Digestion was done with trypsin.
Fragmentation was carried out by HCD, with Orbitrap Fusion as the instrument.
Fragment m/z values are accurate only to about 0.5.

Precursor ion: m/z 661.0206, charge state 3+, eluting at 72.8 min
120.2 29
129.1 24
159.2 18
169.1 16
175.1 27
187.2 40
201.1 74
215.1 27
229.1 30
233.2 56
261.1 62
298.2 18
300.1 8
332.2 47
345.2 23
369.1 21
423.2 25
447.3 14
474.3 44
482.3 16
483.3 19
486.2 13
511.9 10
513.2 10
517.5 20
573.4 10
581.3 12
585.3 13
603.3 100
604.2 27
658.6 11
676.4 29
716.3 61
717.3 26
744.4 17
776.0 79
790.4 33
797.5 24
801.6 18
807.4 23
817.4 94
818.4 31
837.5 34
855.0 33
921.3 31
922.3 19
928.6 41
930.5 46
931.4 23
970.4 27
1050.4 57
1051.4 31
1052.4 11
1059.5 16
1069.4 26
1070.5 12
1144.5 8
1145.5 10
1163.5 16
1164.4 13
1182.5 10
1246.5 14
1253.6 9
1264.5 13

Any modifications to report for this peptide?
No modifications to list.

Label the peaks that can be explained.
447.3 [y4] | 807.4 [y7 +TMK] | 970.4 [y8 +Y] | 1069.4 [y9 +V] | 1182.5 [y10 +L] | 1253.6 [y11 +A] | 776.0 [y14²⁺ +PAE] | 261.1 [b2 +FL] | 332.2 [b3 +A] | 300.1 [b6²⁺ +VPA] | 129.1 [y1-H2O] | 581.3 [b6-H2O] | 233.2 [a2] | 1070.5 [y9 13C]

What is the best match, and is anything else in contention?
FLAVPAEALVYTMKGDQK
Chance of being right: 99%

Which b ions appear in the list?
b2, b3 and b6.

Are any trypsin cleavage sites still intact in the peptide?
Total missed: 1 (after K14).